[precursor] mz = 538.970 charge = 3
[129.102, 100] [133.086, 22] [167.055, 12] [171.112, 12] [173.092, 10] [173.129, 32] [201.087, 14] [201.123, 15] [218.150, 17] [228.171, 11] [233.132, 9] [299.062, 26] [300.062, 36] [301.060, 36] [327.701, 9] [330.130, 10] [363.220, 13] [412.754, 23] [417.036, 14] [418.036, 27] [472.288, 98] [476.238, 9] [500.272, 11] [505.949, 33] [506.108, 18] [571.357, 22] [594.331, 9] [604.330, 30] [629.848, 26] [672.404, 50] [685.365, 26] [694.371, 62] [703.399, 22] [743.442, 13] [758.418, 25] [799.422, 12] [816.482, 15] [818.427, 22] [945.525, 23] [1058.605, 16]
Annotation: y2 (218.15), y4 (476.24), y5 (604.33), y6 (703.40), y7 (816.48), y8 (945.53), y9 (1058.61), y10^2+ (594.33), y11^2+ (629.85), y12^2+ (694.37), y13^2+ (758.42), y13^3+ (505.95), b2 (228.17), b7 (799.42), y1-H2O (129.10), y2-NH3 (201.12), y12-H2O^2+ (685.37), int. EAE (330.13)
Top candidate: VKEAELELVKEEAK
Conf.: very high
Modified residues: none; Molecular formula: C71H123N17O25; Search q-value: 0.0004; Residues the ladder does not order: A13-K14

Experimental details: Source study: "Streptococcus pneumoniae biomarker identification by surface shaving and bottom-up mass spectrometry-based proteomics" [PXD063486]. Material from Streptococcus pneumoniae was analysed. Surface proteomics of 11 genetically diverse clinical Streptococcus pneumoniae strains, selected by pan-genome analysis, to find species-specific protein and peptide biomarkers for diagnostics and treatment targets. Each strain was surface-shaved with trypsin in three biological replicates and analysed by label-free LC-MS/MS. Conditions of this sample: strain: CCUG 17113; material: intact cells (surface-shaved peptides); medium: Columbia agar with 5% horse blood; time: 18 h (stationary phase); extract: trypsin surface shaving; method: Orbitrap Fusion Lumos, DDA. Proteins were digested with trypsin.